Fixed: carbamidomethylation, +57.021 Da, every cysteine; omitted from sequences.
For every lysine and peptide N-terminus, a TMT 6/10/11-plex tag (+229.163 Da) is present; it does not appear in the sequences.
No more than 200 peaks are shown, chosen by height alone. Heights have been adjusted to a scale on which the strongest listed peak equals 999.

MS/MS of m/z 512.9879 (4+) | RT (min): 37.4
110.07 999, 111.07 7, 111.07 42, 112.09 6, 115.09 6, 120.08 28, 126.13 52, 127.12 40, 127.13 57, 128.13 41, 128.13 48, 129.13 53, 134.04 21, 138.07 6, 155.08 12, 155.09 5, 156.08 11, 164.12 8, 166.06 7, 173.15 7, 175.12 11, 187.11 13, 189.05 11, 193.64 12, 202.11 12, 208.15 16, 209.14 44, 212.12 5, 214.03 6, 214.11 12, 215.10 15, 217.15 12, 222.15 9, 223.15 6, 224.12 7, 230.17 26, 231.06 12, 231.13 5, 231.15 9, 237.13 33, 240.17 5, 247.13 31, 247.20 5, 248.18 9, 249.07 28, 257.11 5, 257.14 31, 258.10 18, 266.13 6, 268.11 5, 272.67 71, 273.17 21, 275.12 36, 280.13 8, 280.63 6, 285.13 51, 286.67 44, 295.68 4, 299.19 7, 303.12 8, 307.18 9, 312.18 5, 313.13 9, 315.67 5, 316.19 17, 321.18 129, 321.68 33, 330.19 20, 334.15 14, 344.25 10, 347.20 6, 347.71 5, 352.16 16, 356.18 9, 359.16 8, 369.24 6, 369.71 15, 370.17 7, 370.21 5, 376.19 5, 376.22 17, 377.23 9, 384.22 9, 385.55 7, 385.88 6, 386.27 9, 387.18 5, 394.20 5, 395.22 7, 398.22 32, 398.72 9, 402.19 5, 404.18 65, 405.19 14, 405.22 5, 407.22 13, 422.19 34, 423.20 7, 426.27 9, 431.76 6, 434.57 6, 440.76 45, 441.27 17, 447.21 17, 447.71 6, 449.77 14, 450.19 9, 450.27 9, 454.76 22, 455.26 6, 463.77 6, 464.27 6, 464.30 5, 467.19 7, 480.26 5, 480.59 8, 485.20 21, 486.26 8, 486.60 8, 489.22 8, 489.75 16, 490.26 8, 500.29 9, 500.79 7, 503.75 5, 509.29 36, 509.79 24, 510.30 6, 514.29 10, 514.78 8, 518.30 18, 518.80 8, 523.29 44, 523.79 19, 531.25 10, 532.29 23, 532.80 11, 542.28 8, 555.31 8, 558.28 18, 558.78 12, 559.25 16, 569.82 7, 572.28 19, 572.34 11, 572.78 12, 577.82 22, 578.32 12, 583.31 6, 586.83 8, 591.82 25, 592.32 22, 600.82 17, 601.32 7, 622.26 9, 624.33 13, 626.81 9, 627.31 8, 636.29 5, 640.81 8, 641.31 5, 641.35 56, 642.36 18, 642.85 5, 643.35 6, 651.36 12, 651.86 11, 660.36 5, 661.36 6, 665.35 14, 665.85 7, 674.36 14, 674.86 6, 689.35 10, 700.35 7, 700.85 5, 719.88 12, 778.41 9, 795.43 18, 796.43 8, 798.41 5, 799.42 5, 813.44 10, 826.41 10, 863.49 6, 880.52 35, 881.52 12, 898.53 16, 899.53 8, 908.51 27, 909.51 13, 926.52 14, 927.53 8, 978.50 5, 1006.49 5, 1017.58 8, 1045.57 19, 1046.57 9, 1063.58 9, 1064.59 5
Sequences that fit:
1) RGES(ph)PGLHHFHHVDD (0.99)
Precursor mass error: +0.4 ppm
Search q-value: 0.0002
Organism: Homo sapiens
Observed mass: 2047.922 Da
Explained peaks: 110.07 = H immonium; 111.07 = H immonium M+1; 112.09 = R-NH3 immonium; 120.08 = F immonium; 126.13 = reporter ion; 127.12 = reporter ion; 127.13 = reporter ion; 128.13 = reporter ion; 128.13 = reporter ion; 129.13 = reporter ion; 134.04 = y1; 155.08 = int PG; 187.11 = int VD-CO; 193.64 = b1++; 209.14 = int HV-CO; 215.10 = int VD; 222.15 = b2++; 230.17 = whole tag; 231.06 = y2-H2O; 237.13 = int HV; 247.13 = int HH-CO; 249.07 = y2; 257.11 = y6+++; 257.14 = int HF-CO; 275.12 = int HH; 285.13 = int HF; 286.67 = b3++; 321.18 = b4-H3PO4++; 321.68 = b4-H3PO4++ M+1; 352.16 = int HVD; 369.71 = b5-H3PO4++; 370.17 = b4++; 370.21 = b5-H3PO4++ M+1; 386.27 = b1; 398.22 = b6-H3PO4++; 398.72 = b6-H3PO4++ M+1; 405.22 = int PGLH; 422.19 = int HHF; 423.20 = int HHF M+1; 426.27 = b2-NH3; 447.21 = b6++; 447.71 = b6++ M+1; 454.76 = b7-H3PO4++; 455.26 = b7-H3PO4++ M+1; 467.19 = y4-H2O; 485.20 = y4; 489.22 = int HHVD; 503.75 = b7++; 523.29 = b8-H3PO4++; 523.79 = b8-H3PO4++ M+1; 542.28 = int PGLHH; 555.31 = b3-NH3; 559.25 = int HHFH; 572.28 = b8++; 572.34 = b3; 572.78 = b8++ M+1; 591.82 = b9-H3PO4++; 592.32 = b9-H3PO4++ M+1; 622.26 = y5; 640.81 = b9++; 641.31 = b9++ M+1; 641.35 = b4-H3PO4; 642.36 = b4-H3PO4 M+1; 665.35 = b10-H3PO4++; 665.85 = b10-H3PO4++ M+1; 689.35 = int PGLHHF; 795.43 = b6-H3PO4; 796.43 = b6-H3PO4 M+1; 908.51 = b7-H3PO4; 909.51 = b7-H3PO4 M+1; 978.50 = a7; 1006.49 = b7; 1045.57 = b8-H3PO4; 1046.57 = b8-H3PO4 M+1

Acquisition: The material is from Homo sapiens. Enzyme: trypsin. Acquired on Q Exactive.